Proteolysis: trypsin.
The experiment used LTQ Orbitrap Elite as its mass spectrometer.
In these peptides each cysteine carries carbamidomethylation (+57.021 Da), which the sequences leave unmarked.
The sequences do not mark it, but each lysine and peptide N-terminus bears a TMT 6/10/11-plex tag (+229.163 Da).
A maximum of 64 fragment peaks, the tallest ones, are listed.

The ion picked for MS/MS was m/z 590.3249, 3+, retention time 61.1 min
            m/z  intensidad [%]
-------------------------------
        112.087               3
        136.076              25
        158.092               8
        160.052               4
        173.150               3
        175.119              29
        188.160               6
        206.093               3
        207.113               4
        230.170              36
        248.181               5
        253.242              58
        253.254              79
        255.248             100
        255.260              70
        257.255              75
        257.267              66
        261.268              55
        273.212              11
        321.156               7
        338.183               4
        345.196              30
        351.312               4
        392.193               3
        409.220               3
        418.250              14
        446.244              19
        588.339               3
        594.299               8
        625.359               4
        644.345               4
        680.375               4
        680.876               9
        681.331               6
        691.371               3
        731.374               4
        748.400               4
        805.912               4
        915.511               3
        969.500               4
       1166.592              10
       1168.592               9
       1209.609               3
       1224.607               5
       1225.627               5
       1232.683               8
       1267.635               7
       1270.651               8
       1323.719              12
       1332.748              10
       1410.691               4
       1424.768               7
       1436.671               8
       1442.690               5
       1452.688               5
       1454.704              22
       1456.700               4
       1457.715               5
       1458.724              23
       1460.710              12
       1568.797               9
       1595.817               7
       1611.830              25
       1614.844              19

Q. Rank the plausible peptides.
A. DTPTSKSGQAYR
Match probability: 90%
Other candidates: -

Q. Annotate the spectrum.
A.
  112.087 Imm-R-NH3
  136.076 Imm-Y
  158.092 y1-NH3
  175.119 y1
  230.170 cleaved tag
  321.156 y2-NH3
  338.183 y2
  345.196 b1
  392.193 y3-NH3
  409.220 y3
  418.250 a2
  446.244 b2
  588.339 b7^2
  594.299 y5
  644.345 b4
  680.876 b9^2
  681.331 y6
  731.374 b5
  1232.683 b8
  1323.719 y10
  1424.768 y11

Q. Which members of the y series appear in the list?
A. y1, y2, y3, y5, y6, y10 and y11.